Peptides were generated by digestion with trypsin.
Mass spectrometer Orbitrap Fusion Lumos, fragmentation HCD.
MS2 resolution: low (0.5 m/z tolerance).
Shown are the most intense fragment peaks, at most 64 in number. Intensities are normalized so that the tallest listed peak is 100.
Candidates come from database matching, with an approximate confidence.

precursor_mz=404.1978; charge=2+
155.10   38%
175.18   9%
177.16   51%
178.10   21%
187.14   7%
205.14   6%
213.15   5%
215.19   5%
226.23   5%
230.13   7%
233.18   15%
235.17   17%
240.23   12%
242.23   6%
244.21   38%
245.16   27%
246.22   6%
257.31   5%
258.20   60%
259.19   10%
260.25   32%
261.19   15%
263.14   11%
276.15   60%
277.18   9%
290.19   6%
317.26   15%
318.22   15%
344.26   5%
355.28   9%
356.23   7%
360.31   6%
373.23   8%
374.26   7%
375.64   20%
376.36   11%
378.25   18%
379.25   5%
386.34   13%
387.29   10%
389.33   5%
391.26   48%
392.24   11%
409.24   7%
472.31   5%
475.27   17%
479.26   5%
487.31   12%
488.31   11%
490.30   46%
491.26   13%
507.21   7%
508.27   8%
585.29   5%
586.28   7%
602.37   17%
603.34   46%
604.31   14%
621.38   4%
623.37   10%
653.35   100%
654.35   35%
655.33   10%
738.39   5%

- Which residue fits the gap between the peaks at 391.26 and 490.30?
  With a residue mass of 99.07, valine (V) matches the gap of 99.04.

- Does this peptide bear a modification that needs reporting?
  Nope.

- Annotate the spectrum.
  155.10 (b2+); 258.20 (y2-H2O+); 276.15 (y2+); 290.19 (a3+); 318.22 (b3+); 373.23 (y3-H2O+); 391.26 (y3+); 392.24 (y3+ isotope); 472.31 (y4-H2O+); 490.30 (y4+); 491.26 (y4+ isotope); 653.35 (y5+); 654.35 (y5+ isotope)

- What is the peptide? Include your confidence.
  GPYVDEK, confident